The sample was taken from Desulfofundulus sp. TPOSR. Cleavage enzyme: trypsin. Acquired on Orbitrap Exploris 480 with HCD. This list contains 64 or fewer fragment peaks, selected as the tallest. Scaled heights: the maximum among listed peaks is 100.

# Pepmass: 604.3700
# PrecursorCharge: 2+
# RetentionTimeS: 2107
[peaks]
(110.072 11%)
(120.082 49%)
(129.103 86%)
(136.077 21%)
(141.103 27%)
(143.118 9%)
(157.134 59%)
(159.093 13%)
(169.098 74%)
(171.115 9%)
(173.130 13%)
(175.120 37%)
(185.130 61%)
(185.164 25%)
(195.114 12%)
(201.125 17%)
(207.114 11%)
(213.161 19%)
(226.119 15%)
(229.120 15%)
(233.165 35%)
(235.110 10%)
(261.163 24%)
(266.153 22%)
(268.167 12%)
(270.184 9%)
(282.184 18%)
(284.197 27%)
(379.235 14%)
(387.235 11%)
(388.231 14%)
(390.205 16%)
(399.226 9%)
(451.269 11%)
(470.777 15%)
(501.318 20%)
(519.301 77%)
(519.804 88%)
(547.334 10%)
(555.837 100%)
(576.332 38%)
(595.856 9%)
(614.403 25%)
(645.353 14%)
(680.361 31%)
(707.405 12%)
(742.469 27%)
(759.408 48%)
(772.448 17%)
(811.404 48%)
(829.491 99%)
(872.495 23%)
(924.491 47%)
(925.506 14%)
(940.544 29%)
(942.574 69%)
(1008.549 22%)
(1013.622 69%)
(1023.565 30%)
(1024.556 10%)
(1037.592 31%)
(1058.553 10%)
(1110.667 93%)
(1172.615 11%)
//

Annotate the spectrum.
y1 (175.120); y3 (388.231); y4 (501.318); y5 (614.403); y6 (742.469); y7 (829.491); y8 (942.574); y9 (1013.622); y10 (1110.667); y10++ (555.837); b2 (195.114); b3 (266.153); b4 (379.235); b7 (707.405); parent-NH3++ (595.856); int(PAL) (282.184)

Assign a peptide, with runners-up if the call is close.
PPALSQLLNVR, 90%

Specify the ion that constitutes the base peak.
The peak at m/z 555.837 is y10++: the last 10 residues (PALSQLLNVR), charge 2+.